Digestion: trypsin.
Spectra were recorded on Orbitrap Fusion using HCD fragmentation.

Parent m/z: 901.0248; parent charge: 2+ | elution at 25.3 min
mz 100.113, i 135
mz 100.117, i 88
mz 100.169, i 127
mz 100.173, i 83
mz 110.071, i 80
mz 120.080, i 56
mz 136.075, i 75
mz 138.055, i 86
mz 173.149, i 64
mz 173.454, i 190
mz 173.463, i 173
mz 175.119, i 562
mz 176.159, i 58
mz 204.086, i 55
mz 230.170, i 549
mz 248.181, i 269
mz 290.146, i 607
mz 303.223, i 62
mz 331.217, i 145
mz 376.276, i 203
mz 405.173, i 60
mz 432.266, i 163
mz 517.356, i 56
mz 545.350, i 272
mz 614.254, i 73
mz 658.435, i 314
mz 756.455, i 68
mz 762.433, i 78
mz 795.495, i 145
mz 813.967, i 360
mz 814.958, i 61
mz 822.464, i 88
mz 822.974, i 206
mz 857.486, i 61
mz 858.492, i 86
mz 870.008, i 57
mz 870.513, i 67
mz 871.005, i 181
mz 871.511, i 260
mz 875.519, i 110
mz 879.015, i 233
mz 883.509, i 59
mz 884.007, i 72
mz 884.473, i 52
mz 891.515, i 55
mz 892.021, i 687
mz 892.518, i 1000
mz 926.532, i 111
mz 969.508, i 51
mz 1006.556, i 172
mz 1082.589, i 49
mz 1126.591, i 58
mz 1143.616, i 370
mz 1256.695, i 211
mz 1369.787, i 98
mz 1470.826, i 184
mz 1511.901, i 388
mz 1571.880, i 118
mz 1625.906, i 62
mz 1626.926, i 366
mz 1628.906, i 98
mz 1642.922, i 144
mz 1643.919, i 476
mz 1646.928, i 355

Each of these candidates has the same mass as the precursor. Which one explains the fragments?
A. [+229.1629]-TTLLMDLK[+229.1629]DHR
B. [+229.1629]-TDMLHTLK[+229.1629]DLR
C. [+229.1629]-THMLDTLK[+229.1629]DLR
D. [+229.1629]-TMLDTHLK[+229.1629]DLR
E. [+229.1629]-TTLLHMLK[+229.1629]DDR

It's E: [+229.1629]-TTLLHMLK[+229.1629]DDR.

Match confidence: near certain
Ion assignments:
- imm(H), 110.071
- y1, 175.119
- tag ion, 230.170
- y2, 290.146
- a1, 303.223
- b1, 331.217
- y3, 405.173
- b2, 432.266
- a3, 517.356
- b3, 545.350
- b4, 658.435
- b9++, 756.455
- y4, 762.433
- b5, 795.495
- b10++, 813.967
- y5-NH3, 858.492
- y5, 875.519
- parent-H2O++, 892.021
- parent-NH3++, 892.518
- b6, 926.532
- y6, 1006.556
- y7-NH3, 1126.591
- y7, 1143.616
- y8, 1256.695
- y9, 1369.787
- y10, 1470.826
- b9, 1511.901
- b10, 1626.926